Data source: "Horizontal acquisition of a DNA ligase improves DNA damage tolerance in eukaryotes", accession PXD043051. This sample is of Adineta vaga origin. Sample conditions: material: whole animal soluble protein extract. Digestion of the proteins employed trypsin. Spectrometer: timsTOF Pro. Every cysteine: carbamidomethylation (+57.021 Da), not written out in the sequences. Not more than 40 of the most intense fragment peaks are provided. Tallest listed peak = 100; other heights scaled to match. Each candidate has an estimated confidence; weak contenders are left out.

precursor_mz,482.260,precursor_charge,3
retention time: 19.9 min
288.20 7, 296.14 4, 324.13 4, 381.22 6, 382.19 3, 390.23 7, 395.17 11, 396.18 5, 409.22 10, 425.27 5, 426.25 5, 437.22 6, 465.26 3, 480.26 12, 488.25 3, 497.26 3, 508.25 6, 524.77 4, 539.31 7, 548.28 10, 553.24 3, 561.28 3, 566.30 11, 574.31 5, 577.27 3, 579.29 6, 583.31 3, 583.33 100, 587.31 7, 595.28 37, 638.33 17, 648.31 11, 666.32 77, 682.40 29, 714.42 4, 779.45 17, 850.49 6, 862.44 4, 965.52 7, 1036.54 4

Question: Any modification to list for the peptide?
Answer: No modification to report.

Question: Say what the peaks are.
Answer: 288.20 is y2, 296.14 is int TGH, 324.13 is int HAD, 381.22 is y7-H2O++, 382.19 is b8++, 390.23 is y7++, 395.17 is int HADA, 409.22 is b4, 425.27 is y3, 437.22 is int IHAD, 465.26 is y4-NH3, 480.26 is b5, 566.30 is y5-NH3, 577.27 is b6-H2O, 579.29 is b12++, 583.33 is y5, 587.31 is y11++, 595.28 is b6, 638.33 is a7, 648.31 is b7-H2O, 666.32 is b7, 682.40 is y6, 779.45 is y7, 850.49 is y8, 862.44 is b9, 965.52 is y9

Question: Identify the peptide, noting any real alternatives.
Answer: SAIHADAPVTGHIR 99%

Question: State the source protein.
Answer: Coatomer subunit beta (EDS130_LOCUS20576, A0A814PYV2, Adineta ricciae), residues 930 to 943 (other genes whose proteins hold it: 6).

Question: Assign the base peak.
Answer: Peak at m/z 583.33, assigned y5: the last 5 residues (TGHIR), charge 1+.